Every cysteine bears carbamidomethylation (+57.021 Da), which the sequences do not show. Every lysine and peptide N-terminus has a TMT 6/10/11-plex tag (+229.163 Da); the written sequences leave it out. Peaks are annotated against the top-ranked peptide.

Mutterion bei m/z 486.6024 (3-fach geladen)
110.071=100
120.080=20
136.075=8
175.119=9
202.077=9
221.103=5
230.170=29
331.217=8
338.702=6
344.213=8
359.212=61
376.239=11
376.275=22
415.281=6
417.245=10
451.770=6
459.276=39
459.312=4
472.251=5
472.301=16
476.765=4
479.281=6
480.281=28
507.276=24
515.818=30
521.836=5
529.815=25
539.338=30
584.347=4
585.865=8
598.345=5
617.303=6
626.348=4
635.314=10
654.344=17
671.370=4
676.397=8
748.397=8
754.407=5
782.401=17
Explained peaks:
y1 376.275
y2 539.338
y3 676.397
y3++ 338.702
b1 344.213
b2 507.276
b3 654.344
b4 782.401
a2 479.281
a3 626.348
a4 754.407
Imm-H 110.071
Imm-F 120.080
Imm-Y 136.075
tag ion 230.170
Best hit: NYFQHYK 99%
PTMs: only the fixed ones; Monoisotopic mass: 1456.7869 Da; Precursor error: -1.0 ppm; Intensity explained: 48%; Bonds covered: 6 of 6; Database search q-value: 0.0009; Order not fixed by the main ion series: none

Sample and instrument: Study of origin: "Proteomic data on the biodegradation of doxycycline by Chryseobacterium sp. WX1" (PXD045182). Taxon: Chryseobacterium sp. P567. Recorded for this sample: strain: WX1; material: cells; time: 24 h; medium: doxycycline degradation medium. Digestion was done with trypsin. Recorded with HCD fragmentation (instrument: Orbitrap Exploris 480).